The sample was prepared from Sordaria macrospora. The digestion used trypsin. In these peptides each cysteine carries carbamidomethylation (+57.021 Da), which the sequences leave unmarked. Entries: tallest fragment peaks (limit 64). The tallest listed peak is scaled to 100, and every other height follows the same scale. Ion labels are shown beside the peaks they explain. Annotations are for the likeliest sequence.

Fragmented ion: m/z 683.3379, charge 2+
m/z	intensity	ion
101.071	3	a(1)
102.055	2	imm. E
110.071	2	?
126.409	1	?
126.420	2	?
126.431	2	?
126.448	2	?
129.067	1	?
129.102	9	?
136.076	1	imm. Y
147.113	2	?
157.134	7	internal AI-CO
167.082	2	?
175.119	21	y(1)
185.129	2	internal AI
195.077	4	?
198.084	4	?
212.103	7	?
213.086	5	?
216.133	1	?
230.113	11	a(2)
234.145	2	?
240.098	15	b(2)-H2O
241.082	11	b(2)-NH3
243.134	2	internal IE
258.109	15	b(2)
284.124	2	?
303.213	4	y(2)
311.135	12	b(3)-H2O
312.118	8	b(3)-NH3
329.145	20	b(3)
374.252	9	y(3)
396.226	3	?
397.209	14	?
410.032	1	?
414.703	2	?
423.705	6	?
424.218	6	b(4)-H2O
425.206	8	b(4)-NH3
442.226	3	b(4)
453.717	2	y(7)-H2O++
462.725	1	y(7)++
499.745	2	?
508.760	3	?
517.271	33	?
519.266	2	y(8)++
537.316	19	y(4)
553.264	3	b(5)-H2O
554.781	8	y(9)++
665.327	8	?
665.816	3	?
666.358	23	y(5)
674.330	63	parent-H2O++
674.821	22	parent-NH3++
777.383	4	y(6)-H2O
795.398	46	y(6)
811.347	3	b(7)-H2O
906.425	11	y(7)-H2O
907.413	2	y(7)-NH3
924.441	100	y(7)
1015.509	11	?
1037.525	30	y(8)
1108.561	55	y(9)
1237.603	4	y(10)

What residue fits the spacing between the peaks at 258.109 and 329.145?
The gap equals 71.036 and corresponds to alanine (A), which has a residue mass of 71.037.

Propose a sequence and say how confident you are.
{"QEAIEEEYAKR": "confident, 99%"}

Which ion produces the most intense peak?
m/z 924.441 represents y(7), namely the last 7 residues (EEEYAKR), charge 1+.

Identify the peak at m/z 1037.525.
m/z 1037.525 is due to y(8), that is, the last 8 residues (IEEEYAKR), charge 1+.

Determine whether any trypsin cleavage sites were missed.
The sequence shows 1: after K10.